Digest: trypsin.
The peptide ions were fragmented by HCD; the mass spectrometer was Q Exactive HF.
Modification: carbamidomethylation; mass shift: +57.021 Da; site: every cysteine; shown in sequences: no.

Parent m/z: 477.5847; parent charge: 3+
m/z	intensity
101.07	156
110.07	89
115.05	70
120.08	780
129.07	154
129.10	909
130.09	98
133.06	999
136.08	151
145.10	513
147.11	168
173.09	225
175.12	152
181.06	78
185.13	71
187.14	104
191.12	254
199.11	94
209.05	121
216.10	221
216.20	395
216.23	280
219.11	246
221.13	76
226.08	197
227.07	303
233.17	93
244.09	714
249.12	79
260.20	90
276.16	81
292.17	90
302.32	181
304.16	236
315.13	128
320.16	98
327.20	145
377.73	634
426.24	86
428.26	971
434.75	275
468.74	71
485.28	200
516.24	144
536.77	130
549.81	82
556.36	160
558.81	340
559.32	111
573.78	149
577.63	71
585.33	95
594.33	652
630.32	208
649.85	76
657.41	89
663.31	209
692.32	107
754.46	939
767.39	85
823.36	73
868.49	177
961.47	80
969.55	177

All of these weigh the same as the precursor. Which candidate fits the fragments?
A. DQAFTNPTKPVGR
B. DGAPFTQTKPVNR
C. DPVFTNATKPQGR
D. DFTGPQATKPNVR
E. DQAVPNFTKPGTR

It's A: DQAFTNPTKPVGR.

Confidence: high, 99%
Peak labels: imm. Q (101.07) | imm. F (120.08) | y1 (175.12) | int. AF-28 (191.12) | int. PT (199.11) | a2 (216.10) | int. AF (219.11) | int. FT-28 (221.13) | b2-18 (226.08) | b2-17 (227.07) | b2 (244.09) | int. FT (249.12) | b3 (315.13) | int. AFT (320.16) | int. PTK (327.20) | y7^2 (377.73) | y8-17^2 (426.24) | y4 (428.26) | y8^2 (434.75) | y9^2 (485.28) | y10-18^2 (549.81) | y5 (556.36) | y10^2 (558.81) | y11-18^2 (585.33) | y11^2 (594.33) | y12-17^2 (649.85) | y6 (657.41) | y7 (754.46) | y8 (868.49) | y9 (969.55)